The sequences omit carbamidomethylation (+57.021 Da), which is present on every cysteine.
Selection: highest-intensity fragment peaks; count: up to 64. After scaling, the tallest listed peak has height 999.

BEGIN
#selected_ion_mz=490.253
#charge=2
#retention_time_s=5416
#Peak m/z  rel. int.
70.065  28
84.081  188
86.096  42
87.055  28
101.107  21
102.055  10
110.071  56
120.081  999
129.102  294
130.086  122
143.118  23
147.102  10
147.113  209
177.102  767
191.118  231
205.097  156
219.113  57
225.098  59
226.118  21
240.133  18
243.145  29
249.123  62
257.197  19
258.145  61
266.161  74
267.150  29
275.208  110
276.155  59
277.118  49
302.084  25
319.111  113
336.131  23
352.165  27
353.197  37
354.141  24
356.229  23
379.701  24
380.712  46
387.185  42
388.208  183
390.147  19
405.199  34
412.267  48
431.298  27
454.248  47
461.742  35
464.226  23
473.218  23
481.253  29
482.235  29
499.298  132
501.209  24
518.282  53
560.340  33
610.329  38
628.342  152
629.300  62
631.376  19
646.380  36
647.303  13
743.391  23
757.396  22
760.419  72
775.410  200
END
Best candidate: GFFESHKK
Match confidence: near certain
Next best: none
Elemental formula: C46H66N12O12 | Calculated mass: 978.4923 Da | Cleavages seen: 7 of 7 | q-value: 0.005 | Precursor neutral mass: 978.491 Da
Ion assignments: 147.113 is y1, 275.208 is y2, 412.267 is y3, 499.298 is y4, 628.342 is y5, 775.410 is y6, 388.208 is y6^2, 461.742 is y7^2, 205.097 is b2, 352.165 is b3, 129.102 is y1-H2O, 130.086 is y1-NH3, 257.197 is y2-H2O, 610.329 is y5-H2O, 757.396 is y6-H2O, 177.102 is a2, 481.253 is precursor-H2O^2, 225.098 is int. SH, 249.123 is int. FE-CO, 266.161 is int. HK, 277.118 is int. FE, 336.131 is int. ESH-H2O, 354.141 is int. ESH, 482.235 is int. ESHK, 501.209 is int. FESH, 84.081 is immonium K-NH3, 101.107 is immonium K, 102.055 is immonium E, 110.071 is immonium H, 120.081 is immonium F

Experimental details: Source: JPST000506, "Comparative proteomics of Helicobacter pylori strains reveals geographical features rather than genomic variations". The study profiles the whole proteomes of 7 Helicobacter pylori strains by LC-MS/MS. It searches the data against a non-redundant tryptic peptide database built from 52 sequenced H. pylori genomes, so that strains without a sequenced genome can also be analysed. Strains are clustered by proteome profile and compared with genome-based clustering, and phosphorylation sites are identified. Bacterial cell lysates digested with trypsin, with phosphopeptide analysis; LC-MS/MS on Q Exactive and TripleTOF 5600 instruments. Sample conditions: organism: Helicobacter pylori. Digested with trypsin.